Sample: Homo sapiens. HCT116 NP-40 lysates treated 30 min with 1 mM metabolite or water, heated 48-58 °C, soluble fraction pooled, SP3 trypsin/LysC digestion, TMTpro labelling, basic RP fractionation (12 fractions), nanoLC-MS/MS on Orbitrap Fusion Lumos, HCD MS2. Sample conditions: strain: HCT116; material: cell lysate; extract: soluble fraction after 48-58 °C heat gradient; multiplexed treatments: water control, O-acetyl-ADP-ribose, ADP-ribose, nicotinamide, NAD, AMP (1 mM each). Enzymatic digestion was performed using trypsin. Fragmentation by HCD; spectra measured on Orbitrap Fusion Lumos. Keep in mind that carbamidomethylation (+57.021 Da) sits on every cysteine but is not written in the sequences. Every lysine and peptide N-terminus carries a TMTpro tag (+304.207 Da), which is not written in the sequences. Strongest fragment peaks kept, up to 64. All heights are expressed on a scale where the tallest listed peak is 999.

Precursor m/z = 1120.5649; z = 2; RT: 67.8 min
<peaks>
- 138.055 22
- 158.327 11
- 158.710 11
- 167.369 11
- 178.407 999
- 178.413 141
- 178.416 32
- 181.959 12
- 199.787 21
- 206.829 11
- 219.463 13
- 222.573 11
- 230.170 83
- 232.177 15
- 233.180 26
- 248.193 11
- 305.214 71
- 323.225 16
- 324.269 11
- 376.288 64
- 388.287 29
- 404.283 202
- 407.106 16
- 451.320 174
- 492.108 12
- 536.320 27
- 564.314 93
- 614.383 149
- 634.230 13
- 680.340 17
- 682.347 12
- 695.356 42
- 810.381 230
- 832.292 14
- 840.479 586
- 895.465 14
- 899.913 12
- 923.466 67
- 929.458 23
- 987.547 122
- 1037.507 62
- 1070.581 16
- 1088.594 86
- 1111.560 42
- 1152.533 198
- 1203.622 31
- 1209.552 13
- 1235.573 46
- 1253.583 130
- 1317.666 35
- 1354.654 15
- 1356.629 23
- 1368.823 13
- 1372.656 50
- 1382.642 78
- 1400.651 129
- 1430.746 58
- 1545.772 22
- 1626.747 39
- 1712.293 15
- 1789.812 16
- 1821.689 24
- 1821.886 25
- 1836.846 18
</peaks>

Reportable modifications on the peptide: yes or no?
No, none to report.

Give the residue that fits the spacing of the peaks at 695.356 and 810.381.
The interval measures 115.025 and matches aspartate (D), residue mass 115.027.

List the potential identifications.
VCMDLNDTFPEYK (99%)

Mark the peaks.
840.479  y4
810.381  b4
404.283  b1
1152.533  b7
451.320  y1
614.383  y2
1253.583  b8
1400.651  b9
987.547  y5
564.314  b2
1088.594  y6
1382.642  b9-H2O
305.214  cleaved tag
923.466  b5
376.288  a1
1037.507  b6
1430.746  y9
1372.656  a9
1235.573  b8-H2O
1111.560  precursor-H2O++
695.356  b3
1626.747  b11
1317.666  y8
1203.622  y7
536.320  a2
1545.772  y10
1836.846  y12
1070.581  y6-H2O
407.106  internal-CMD
1789.812  b12
895.465  a5

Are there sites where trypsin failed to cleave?
No.

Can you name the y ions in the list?
y1, y2, y4, y5, y6, y7, y8, y9, y10 and y12.

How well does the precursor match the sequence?
The mass error is +0.1 ppm, as the calculated m/z is 1120.5648.

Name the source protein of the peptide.
Guanine deaminase (GDA, Q9Y2T3), residues 169 to 181.